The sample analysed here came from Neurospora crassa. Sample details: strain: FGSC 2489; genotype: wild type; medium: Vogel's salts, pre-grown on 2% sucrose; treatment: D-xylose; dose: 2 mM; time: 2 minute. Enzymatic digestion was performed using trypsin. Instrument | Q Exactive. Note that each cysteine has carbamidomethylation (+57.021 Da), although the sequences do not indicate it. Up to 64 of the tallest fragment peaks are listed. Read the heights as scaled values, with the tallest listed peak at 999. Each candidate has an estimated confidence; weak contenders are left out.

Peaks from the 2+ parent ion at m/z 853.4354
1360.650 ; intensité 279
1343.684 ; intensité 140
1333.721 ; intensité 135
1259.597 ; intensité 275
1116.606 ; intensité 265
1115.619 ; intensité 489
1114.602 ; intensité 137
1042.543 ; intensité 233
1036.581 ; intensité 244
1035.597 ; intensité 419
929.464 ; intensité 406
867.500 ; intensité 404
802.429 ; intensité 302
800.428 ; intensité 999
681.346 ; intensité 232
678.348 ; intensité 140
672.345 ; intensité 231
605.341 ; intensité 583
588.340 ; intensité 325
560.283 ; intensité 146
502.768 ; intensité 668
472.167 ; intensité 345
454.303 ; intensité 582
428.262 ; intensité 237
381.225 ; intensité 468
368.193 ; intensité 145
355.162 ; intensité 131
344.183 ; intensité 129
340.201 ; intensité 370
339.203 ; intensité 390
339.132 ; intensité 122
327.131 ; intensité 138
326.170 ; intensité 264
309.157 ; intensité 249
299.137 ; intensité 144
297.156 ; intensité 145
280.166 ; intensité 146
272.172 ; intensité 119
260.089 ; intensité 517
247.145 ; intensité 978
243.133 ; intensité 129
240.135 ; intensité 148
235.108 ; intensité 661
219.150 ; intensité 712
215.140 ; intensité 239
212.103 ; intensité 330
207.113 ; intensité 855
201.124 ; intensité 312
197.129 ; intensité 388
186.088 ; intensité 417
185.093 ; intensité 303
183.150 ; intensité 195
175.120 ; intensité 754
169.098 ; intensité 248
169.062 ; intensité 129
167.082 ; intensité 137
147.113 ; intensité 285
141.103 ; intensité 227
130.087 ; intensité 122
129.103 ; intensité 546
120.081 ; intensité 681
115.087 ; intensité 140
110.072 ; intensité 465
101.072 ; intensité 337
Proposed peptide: VFVTGCLEPDTSKPR, probability 99%
Modifications: only the fixed ones | Molecular formula: C74H120N20O24S | Calculated mass: 1704.8505 Da | Mass error: +3.4 ppm | Explained intensity: 27% | From protein: Alpha-1,2-mannosyltransferase Kre5 (NCU05680, Q7SAY4) | Position in protein: 104-118 | Order not fixed by the main ion series: V1-F2, G5-C6, P9-D10, T11-K13
Peak assignments: 120.081 [immonium F] | 175.120 [y1+] | 219.150 [a2+] | 247.145 [b2+] | 272.172 [y2+] | 588.340 [y5+] | 800.428 [y7+] | 929.464 [y8+] | 1042.543 [y9+] | 1259.597 [y11+] | 1360.650 [y12+]